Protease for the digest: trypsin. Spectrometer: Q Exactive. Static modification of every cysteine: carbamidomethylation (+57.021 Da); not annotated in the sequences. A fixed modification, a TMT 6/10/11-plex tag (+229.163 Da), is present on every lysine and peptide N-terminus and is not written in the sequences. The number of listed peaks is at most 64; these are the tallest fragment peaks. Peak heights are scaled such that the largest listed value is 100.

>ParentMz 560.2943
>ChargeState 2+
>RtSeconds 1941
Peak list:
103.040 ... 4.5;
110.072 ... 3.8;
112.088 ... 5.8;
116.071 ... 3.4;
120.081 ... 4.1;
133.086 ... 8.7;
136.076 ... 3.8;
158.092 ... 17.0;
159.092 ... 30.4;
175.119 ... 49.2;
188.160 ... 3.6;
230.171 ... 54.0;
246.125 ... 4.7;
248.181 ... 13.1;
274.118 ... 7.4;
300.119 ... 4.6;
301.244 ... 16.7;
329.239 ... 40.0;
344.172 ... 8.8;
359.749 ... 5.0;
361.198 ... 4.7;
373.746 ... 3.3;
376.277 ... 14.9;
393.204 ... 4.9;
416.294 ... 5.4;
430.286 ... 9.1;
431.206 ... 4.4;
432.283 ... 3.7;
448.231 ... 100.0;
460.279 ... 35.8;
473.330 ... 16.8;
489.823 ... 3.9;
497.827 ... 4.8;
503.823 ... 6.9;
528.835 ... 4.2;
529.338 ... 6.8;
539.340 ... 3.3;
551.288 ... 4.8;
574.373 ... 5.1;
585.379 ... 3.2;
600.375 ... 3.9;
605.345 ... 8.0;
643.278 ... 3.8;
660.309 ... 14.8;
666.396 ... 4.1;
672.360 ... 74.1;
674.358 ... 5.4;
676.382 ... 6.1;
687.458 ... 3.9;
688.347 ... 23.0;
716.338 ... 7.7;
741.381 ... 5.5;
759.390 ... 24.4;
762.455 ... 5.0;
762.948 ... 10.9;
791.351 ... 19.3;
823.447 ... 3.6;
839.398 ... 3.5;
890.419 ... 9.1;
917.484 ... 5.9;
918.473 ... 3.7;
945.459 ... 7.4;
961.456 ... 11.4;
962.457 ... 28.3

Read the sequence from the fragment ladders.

A precursor at m/z 560.2943 with charge 2+ means a neutral mass of 1118.574 Da.

y series, reading in from the C-terminus, initial value water plus a proton (19.018):
y1 175.119: +156.101 = R
y2 361.198: +186.079 = W
y3 448.231: +87.033 = S
y5 660.309: +212.078 = tentatively D + P, order unknown
y6 791.351: +131.042 = M
Delta (MH+ - last y): 328.23 = V with the terminal +229.16

b ladder, read from the N-terminal end, beginning with a proton (1.007):
b1 329.239: +328.232 = V with the terminal +229.16
b2 460.279: +131.040 = M
b4 672.360: +212.081 = tentatively D + P, order unknown
b5 759.390: +87.030 = S
Subtracting water and the last b ion from MH+: 342.18 = tentatively R + W, order unknown

Partial sequence: VM[212.081]SWR.

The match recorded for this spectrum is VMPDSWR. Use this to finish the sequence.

Gap 212.081 -> PD (212.080)
The peptide's calculated mass is 1118.575 Da.

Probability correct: 99%
Assignments: 175.119 = y1, 361.198 = y2, 448.231 = y3, 660.309 = y5, 791.351 = y6, 329.239 = b1, 460.279 = b2, 672.360 = b4, 759.390 = b5, 158.092 = y1-17, 344.172 = y2-17, 431.206 = y3-17, 643.278 = y5-17, 741.381 = b5-18, 301.244 = a1, 432.283 = a2, 529.338 = a3, 551.288 = precursor-18^2, 246.125 = int SW-28, 274.118 = int SW, 300.119 = int PDS, 112.088 = immonium R-17, 159.092 = immonium W, 230.171 = tag ion